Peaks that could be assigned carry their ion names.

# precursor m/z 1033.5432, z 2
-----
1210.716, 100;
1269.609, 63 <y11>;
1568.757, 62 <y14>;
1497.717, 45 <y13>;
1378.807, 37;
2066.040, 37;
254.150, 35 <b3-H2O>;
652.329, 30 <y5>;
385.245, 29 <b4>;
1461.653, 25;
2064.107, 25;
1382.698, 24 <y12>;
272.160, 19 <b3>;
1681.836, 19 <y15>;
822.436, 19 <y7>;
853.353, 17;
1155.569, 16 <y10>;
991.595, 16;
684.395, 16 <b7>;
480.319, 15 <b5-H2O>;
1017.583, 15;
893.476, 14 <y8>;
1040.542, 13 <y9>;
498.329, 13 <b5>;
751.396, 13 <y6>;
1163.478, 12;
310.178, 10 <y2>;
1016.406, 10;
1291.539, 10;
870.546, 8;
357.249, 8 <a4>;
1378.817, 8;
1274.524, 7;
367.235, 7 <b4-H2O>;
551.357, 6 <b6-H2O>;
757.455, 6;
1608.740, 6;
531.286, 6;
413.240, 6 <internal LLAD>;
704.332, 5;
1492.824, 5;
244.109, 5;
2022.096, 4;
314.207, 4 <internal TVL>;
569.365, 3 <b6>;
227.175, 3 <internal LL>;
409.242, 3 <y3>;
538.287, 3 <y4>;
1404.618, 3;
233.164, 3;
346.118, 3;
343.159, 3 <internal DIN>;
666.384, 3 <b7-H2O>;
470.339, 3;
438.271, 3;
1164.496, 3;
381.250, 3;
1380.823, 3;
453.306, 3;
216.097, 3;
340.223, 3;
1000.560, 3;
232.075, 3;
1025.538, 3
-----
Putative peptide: ATVLLADINDFAAVNEVYK
Posterior probability: 0.99
Other candidates: none in contention
Modified residues: none
Monoisotopic mass: 2065.0732 Da
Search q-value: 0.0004
Protein match: 2-iminobutanoate/2-iminopropanoate deaminase (NEMVEDRAFT_v1g242360, A7S2C7)
Protein positions: 79-97
Organism: Nematostella vectensis
Measured neutral mass: 2065.072 Da

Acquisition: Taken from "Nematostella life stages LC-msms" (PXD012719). Derived from Nematostella vectensis. Digested with trypsin. Data were collected on Q Exactive. Multiply charged fragments may be listed at their singly charged m/z, since the data were charge-deconvoluted.